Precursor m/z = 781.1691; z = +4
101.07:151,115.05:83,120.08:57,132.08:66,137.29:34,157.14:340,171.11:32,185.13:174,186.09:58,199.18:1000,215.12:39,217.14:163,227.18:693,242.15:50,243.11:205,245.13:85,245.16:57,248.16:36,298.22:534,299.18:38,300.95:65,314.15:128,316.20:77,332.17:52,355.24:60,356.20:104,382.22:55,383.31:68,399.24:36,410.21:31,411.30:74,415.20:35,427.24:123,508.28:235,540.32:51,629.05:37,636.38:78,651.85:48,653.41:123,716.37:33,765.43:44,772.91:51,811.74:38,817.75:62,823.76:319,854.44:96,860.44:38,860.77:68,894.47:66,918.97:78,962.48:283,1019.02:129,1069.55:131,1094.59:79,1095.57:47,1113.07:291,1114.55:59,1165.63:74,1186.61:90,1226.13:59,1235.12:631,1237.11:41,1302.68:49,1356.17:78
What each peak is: 248.16 y2; 508.28 y4; 636.38 y5; 765.43 y6; 894.47 y7; 1094.59 y9; 1165.63 y10; 1302.68 y11; 651.85 y11(2+); 716.37 y12(2+); 772.91 y13(2+); 854.44 y14(2+); 918.97 y15(2+); 962.48 y16(2+); 1019.02 y17(2+); 1069.55 y18(2+); 1113.07 y19(2+); 1186.61 y20(2+); 1235.12 y21(2+); 823.76 y21(3+); 1356.17 y24(2+); 227.18 b2; 298.22 b3; 411.30 b4; 653.41 b7; 1226.13 y21-H2O(2+); 199.18 a2; 383.31 a4; 115.05 internal-GG; 157.14 internal-IA-CO; 171.11 internal-IG; 185.13 internal-IA; 186.09 internal-GQ; 217.14 internal-PF-CO; 242.15 internal-AIG; 243.11 internal-GGQ; 245.13 internal-PF; 299.18 internal-AIGG; 332.17 internal-PFS; 355.24 internal-IAIG; 356.20 internal-IGGQ; 101.07 Imm-Q; 120.08 Imm-F
Candidate: LIAIGGQPFSTLSEYLEHASIEEKPYTK - 99%
Molecular formula: C143H221N33O45; Calculated monoisotopic mass: 3120.6019 Da; Error: +14.5 ppm; Cleavages seen: 21 of 27; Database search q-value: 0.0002; Observed mass: 3120.647 Da; Residues whose order the peaks leave open: G5-Q7, S20-I21, P25-Y26, T27-K28

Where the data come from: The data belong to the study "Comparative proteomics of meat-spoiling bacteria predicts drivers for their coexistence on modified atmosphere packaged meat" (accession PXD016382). Experimental condition: material: bacterial cells; medium: meat simulation medium; time: exponential growth phase. The proteins underwent trypsin digestion. Instrument: Q Exactive HF-X (fragmentation by HCD).